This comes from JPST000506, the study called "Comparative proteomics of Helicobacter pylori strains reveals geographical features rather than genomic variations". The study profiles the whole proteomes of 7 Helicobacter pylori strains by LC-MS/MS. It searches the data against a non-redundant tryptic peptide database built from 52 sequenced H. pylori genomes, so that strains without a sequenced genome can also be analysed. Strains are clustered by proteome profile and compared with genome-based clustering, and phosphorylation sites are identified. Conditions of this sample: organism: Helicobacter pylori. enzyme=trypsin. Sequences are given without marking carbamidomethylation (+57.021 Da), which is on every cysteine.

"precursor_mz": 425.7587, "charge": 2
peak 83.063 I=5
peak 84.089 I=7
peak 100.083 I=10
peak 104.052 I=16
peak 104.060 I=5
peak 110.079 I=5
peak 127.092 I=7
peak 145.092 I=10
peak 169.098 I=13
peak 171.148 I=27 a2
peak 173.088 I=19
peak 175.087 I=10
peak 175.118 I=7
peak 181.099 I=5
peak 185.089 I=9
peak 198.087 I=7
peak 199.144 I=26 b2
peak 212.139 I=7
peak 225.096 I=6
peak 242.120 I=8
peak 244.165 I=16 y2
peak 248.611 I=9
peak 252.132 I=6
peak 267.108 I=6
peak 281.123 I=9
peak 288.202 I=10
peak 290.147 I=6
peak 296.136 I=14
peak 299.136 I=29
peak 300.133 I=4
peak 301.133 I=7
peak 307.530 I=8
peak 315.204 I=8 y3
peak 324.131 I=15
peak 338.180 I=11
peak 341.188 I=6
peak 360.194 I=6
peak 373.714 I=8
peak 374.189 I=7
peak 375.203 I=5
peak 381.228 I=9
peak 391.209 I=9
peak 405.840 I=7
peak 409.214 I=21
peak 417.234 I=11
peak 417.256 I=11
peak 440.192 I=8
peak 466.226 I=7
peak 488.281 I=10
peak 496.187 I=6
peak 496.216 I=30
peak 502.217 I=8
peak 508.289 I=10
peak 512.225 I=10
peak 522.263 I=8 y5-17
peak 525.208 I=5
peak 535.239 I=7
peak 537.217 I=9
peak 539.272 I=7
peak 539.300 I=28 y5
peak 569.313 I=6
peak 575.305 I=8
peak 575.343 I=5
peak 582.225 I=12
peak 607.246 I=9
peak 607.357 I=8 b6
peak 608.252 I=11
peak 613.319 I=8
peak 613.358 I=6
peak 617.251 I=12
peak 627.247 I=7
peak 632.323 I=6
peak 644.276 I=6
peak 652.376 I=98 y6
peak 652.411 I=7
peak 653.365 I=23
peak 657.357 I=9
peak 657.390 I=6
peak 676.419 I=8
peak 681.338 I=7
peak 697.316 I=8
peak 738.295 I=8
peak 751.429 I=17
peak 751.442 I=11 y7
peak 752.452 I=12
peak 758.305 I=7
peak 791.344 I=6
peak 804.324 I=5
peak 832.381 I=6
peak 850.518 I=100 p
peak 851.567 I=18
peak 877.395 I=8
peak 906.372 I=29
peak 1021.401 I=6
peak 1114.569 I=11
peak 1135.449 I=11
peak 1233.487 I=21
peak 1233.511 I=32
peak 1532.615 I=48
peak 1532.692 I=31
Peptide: VVISHAPK, 95%
Mods: none
Chemical formula: C39H67N11O10
Mass error: -5.2 ppm
Intensity explained: 26%
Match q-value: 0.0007
Measured neutral mass: 849.503 Da
Order not shown by the fragments: S4-H5, P7-K8